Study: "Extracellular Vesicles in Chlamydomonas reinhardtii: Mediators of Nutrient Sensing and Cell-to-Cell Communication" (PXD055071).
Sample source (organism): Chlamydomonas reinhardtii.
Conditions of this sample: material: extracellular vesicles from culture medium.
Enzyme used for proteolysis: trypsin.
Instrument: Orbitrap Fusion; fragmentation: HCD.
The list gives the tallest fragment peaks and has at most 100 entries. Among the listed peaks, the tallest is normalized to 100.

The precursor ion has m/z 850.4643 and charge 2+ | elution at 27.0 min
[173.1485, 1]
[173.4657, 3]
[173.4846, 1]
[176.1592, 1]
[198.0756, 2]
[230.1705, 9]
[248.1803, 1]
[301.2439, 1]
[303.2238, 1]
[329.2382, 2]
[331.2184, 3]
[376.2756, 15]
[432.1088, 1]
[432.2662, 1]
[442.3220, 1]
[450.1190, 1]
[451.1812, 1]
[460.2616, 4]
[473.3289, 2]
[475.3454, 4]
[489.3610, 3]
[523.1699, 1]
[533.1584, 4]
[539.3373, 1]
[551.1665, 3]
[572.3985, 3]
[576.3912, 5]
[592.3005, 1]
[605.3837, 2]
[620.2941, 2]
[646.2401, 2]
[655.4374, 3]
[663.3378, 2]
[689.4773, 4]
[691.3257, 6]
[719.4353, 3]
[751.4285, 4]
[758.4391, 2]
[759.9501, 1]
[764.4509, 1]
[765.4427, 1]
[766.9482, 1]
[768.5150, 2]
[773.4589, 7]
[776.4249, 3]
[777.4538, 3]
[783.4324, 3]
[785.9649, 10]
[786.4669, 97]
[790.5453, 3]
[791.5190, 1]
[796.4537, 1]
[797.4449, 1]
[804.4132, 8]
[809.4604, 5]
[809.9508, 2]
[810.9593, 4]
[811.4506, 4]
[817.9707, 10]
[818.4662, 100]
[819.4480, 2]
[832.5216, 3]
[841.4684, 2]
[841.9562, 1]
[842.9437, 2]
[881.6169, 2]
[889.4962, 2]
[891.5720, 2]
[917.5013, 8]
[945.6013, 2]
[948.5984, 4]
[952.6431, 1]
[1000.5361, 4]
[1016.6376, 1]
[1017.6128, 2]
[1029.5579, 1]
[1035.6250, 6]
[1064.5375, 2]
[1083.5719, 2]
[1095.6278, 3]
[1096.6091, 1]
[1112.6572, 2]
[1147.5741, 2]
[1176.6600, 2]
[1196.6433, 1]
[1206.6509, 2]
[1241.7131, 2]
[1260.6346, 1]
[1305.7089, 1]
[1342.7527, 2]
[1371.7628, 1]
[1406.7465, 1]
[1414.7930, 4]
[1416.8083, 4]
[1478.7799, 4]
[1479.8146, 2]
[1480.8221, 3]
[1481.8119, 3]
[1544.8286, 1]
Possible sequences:
- [TMT6plex]-TEC[Carbamidomethyl]ALLM[Oxidation]M[Oxidation]IK[TMT6plex] | 90%
Modifications: a TMT 6/10/11-plex tag on the N-terminus, carbamidomethylation on C3, oxidation on M7, oxidation on M8 and a TMT 6/10/11-plex tag on K10; Calculated mass: 1698.9124 Da; Precursor error: +1.0 ppm; Bond coverage: 9 of 9; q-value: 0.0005; From protein: Calcium-transporting ATPase (CHLRE_12g505350v5, A0A2K3D2Z5); Observed mass: 1698.914 Da
Assigned peaks:
ion	m/z
cleaved tag	230.1705
a1	303.2238
b1	331.2184
y1	376.2756
a2	432.2662
b2	460.2616
y2	489.3610
y3-64	572.3985
a3	592.3005
b3	620.2941
a4	663.3378
b4	691.3257
y4-64	719.4353
y4	783.4324
b5	804.4132
prec-64(2+)	818.4662
y5-64	832.5216
prec-18(2+)	841.4684
prec-17(2+)	841.9562
b6	917.5013
y6-64	945.6013
b7-64	1000.5361
y7-64	1016.6376
b7	1064.5375
b8-64	1147.5741
y9-64	1305.7089